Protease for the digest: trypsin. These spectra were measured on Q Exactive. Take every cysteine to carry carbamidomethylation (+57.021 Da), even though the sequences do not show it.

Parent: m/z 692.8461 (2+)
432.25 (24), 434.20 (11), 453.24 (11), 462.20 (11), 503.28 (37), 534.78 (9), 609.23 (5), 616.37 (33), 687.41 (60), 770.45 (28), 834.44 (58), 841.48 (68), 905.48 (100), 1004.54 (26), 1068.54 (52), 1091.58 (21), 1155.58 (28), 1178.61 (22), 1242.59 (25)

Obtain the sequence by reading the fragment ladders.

The neutral mass of the precursor (m/z 692.8461, 2+) is 1383.678 Da.

y series, read from the C-terminus, starting from water plus a proton (19.018):
y 432.25: +413.23 = an open gap
y 503.28: +71.03 = A
y 616.37: +113.09 = L/I
y 687.41: +71.04 = A
y 834.44: +147.03 = M(+15.99)
y 905.48: +71.04 = A
y 1068.54: +163.06 = Y
y 1155.58: +87.04 = S
y 1242.59: +87.01 = S
Interval from the last y ion to the full peptide (MH+): 142.09 = an open gap

Together the steps give (142.09 Da)SSYAM[+15.9949]ALA(413.23 Da), with each open stretch written as its mass. L = Leu or Ile.

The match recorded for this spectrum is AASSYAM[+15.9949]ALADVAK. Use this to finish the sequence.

The gap of 142.09 is AA, calculated 142.074.
The gap of 413.23 is DVAK, calculated 413.227.
Whole peptide: calculated 1383.670 Da, measured 1383.678.

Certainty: secure, 99%
What each peak is: 432.25 is y4, 503.28 is y5, 616.37 is y6, 687.41 is y7, 834.44 is y8, 905.48 is y9, 453.24 is y9^2, 1068.54 is y10, 534.78 is y10^2, 1155.58 is y11, 1242.59 is y12, 841.48 is y9-CH4SO, 1004.54 is y10-CH4SO, 1091.58 is y11-CH4SO, 1178.61 is y12-CH4SO, 462.20 is b5-H2O